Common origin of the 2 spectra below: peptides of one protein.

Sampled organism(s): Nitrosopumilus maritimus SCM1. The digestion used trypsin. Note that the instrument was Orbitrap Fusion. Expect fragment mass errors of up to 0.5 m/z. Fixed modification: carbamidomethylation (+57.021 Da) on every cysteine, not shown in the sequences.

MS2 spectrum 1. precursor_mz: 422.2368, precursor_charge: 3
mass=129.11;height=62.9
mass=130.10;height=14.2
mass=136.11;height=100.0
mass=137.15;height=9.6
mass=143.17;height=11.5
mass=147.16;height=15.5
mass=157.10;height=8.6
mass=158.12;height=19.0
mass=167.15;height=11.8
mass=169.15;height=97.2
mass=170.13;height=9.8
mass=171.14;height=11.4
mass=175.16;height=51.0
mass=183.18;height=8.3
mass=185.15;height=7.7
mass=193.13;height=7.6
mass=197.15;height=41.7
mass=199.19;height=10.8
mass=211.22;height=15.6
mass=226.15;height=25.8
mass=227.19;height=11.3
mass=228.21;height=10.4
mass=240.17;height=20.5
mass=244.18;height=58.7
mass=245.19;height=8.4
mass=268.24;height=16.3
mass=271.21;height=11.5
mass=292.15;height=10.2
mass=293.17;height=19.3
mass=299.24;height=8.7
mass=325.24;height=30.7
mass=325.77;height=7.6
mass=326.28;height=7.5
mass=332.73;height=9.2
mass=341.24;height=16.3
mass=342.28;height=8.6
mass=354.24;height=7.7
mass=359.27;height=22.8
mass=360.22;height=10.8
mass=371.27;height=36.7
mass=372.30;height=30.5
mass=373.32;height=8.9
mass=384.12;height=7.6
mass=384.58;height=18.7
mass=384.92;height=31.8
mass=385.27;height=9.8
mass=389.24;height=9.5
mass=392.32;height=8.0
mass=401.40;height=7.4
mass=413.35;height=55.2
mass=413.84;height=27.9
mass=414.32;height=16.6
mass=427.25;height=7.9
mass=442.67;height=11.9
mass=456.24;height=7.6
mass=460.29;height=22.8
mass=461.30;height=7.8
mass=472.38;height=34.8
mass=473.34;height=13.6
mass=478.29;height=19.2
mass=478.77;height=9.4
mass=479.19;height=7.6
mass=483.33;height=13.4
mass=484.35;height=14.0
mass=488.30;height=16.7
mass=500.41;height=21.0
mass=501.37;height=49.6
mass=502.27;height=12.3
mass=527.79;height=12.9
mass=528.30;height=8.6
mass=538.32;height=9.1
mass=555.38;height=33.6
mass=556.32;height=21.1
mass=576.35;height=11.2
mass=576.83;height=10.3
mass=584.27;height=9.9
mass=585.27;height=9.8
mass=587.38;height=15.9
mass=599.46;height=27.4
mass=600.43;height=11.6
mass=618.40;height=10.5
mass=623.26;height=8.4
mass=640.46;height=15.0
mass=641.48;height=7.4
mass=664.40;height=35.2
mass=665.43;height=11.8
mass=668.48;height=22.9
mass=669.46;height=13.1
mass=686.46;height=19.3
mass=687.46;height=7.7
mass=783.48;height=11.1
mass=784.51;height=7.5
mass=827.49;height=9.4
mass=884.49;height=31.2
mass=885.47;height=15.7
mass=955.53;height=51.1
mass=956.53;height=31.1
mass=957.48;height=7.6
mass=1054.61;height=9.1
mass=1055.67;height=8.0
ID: IPVAGYYEKPK (0.99)
Fragment ions: 147.16 y1+ | 244.18 y2+ | 372.30 y3+ | 501.37 y4+ | 664.40 y5+ | 332.73 y5++ | 827.49 y6+ | 884.49 y7+ | 442.67 y7++ | 955.53 y8+ | 478.29 y8++ | 1054.61 y9+ | 527.79 y9++ | 576.35 y10++ | 384.92 y10+++ | 211.22 b2+ | 129.11 y1-H2O+ | 226.15 y2-H2O+ | 354.24 y3-H2O+ | 483.33 y4-H2O+ | 484.35 y4-NH3+ | 193.13 b2-H2O+ | 183.18 a2+ | 292.15 b6-H2O++ or b3-H2O+ | 136.11 imm Y | 373.32 y3+ iso1 | 502.27 y4+ iso1 | 665.43 y5+ iso1 | 885.47 y7+ iso1 | 956.53 y8+ iso1

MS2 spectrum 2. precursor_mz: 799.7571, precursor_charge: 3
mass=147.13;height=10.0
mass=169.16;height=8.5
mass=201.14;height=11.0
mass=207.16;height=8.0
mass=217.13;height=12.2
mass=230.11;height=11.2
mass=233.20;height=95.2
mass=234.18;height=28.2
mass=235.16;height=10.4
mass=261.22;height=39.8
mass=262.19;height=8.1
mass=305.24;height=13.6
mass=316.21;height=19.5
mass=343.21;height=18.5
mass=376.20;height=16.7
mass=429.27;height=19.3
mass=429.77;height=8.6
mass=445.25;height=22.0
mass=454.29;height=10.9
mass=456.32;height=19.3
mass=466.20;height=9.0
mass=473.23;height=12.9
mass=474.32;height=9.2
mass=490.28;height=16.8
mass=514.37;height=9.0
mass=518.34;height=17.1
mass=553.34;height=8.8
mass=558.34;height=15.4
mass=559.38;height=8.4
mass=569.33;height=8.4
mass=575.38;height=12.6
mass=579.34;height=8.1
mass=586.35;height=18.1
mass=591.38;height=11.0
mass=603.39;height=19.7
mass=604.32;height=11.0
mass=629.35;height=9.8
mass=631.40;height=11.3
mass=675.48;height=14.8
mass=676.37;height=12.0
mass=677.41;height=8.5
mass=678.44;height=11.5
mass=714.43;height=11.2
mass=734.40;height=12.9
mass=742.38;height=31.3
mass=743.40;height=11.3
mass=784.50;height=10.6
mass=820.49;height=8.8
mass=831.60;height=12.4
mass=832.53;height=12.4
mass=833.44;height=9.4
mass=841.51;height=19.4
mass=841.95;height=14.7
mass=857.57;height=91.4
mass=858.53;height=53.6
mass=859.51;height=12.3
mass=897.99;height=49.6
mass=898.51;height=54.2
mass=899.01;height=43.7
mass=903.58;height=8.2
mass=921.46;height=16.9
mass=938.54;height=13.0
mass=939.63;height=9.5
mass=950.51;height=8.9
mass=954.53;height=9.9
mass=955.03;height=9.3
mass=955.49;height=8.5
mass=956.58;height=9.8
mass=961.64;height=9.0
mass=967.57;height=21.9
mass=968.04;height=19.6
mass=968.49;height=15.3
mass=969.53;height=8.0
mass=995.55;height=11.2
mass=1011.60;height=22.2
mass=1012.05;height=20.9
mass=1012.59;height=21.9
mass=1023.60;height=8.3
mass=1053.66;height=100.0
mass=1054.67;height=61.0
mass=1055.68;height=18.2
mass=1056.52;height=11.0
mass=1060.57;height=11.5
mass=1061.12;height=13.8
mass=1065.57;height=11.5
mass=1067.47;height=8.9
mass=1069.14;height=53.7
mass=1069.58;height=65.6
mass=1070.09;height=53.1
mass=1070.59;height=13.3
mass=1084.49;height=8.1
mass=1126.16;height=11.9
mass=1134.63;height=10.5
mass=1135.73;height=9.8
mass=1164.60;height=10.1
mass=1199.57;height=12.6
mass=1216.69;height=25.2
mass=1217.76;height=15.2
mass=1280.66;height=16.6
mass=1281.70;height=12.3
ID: FLDNIIDVNHYPVPEINVASK (0.99)
Fragment ions: 147.13 y1+ | 234.18 y2+ | 305.24 y3+ | 518.34 y5+ | 631.40 y6+ | 857.57 y8+ | 956.58 y9+ | 1053.66 y10+ | 1216.69 y11+ | 734.40 y13++ | 841.51 y15++ | 897.99 y16++ | 954.53 y17++ | 1011.60 y18++ | 1069.14 y19++ | 261.22 b2+ | 376.20 b3+ | 490.28 b4+ | 603.39 b5+ | 591.38 b10++ | 217.13 y2-NH3+ | 938.54 y9-H2O+ | 473.23 b4-NH3+ | 586.35 b5-NH3+ | 233.20 a2+ | 575.38 a5+ | 858.53 y8+ iso1 | 939.63 y9-H2O+ iso1 | 1054.67 y10+ iso1 | 1217.76 y11+ iso1

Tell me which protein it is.
Vitamin B12-dependent ribonucleotide reductase (Nmar_1627, A9A645).

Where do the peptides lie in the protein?
FLDNIIDVNHYPVPEINVASK (516-536), IPVAGYYEKPK (606-616).

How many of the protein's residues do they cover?
4% of the protein: 32 of 884 residues.